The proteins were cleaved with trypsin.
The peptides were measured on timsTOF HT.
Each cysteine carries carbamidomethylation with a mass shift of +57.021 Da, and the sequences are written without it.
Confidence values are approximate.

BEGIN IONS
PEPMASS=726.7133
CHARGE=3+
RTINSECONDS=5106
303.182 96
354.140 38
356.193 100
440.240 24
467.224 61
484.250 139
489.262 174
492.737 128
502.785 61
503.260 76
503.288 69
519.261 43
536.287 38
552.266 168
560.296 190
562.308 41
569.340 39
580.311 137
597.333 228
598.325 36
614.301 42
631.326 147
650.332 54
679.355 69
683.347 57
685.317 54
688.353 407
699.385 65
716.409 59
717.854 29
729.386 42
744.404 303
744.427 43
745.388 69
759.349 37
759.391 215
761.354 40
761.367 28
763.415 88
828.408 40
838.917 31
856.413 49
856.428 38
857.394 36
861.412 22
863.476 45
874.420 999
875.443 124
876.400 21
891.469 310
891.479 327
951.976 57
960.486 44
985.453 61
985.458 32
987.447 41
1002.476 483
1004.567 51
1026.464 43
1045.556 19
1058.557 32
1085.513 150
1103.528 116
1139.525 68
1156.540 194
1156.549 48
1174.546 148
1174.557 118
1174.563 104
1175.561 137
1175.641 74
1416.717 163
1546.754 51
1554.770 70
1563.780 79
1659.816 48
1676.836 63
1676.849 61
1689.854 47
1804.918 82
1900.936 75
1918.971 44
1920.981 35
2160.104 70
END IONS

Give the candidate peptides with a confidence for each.
IQNQLFFIATQN(deam)AQAWQR (99%)

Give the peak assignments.
303.182 = y2; 356.193 = b3; 467.224 = b4-17; 484.250 = b4; 489.262 = y3; 503.260 = int NQLF; 536.287 = int QLFF; 552.266 = y9(2+); 560.296 = y4; 569.340 = a5; 580.311 = b5-17; 597.333 = b5; 688.353 = y5; 716.409 = a6; 717.854 = y12(2+); 744.404 = b6; 759.391 = y6; 838.917 = y14-18(2+); 857.394 = y7-17; 863.476 = a7; 874.420 = y7; 891.469 = b7; 960.486 = y16-17(2+); 985.453 = y8-17; 1002.476 = y8; 1004.567 = b8; 1058.557 = b9-17; 1085.513 = y9-18; 1103.528 = y9; 1156.549 = y10-18; 1174.563 = y10; 1175.561 = y10 isotope; 1416.717 = y12-18; 1563.780 = y13-18; 1676.849 = y14-18; 1689.854 = b15; 1804.918 = y15-18; 1918.971 = y16-18

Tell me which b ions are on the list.
b3, b4, b5, b6, b7, b8 and b15.